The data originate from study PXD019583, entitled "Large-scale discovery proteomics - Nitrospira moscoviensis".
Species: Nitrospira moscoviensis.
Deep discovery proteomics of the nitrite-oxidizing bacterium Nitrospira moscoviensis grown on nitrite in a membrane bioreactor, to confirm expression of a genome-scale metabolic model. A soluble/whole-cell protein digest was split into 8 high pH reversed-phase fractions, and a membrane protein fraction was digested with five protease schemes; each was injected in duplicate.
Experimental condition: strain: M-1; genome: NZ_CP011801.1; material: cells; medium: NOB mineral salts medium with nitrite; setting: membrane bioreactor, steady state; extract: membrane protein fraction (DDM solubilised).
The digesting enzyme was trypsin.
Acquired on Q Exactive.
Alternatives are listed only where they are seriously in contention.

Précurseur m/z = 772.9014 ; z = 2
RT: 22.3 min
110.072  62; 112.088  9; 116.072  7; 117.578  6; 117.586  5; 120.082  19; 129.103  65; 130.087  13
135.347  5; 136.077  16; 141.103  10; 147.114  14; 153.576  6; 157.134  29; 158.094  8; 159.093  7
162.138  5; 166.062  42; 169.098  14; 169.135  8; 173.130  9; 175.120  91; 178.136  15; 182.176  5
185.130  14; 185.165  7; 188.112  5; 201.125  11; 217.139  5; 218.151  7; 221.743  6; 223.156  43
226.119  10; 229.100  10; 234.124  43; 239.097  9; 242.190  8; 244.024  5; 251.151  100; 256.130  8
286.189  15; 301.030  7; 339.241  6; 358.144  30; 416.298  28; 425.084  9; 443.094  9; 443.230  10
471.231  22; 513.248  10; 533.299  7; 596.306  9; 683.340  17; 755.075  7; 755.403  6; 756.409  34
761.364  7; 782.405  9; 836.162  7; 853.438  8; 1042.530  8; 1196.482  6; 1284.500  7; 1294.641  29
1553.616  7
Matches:
1. LHPASWAVSFSGSAK	0.99
Modified residues: none
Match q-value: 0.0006
Precursor neutral mass: 1543.788 Da
Residues the ladder does not order: L1-H2, P3-W6, F10-S13
Identified fragments: 110.07 = imm. H, 120.08 = imm. F, 129.10 = y1-H2O, 130.09 = y1-NH3, 147.11 = y1, 159.09 = imm. W, 201.13 = y2-NH3, 218.15 = y2, 223.16 = a2, 251.15 = b2, 256.13 = internal PAS, 513.25 = internal PASWA, 596.31 = y6, 683.34 = y7, 782.41 = y8, 853.44 = y9, 1294.64 = y13